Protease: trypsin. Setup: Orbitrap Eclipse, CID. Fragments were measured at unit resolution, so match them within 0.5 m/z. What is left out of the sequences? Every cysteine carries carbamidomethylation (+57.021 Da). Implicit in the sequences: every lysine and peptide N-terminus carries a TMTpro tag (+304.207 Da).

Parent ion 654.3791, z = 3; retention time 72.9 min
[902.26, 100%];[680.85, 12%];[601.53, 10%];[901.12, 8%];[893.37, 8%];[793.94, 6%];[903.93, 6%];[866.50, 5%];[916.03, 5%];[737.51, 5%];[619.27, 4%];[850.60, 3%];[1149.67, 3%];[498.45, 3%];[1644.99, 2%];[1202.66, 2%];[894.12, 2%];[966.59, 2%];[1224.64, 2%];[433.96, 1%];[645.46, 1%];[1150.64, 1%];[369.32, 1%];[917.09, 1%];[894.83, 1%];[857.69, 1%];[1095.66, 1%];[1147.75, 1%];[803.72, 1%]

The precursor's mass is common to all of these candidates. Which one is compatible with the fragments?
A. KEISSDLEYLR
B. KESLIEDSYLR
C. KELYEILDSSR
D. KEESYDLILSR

It's D: KEESYDLILSR. b and y ions with a match: 7 for A, 7 for B, 8 for C and 13 for D.

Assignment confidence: very high, 99%
Annotated peaks: 601.53: y5, 966.59: y8, 1095.66: y9, 1224.64: y10, 737.51: b1, 866.50: b2, 498.45: b3++, 680.85: b6++, 793.94: b8++, 850.60: b9++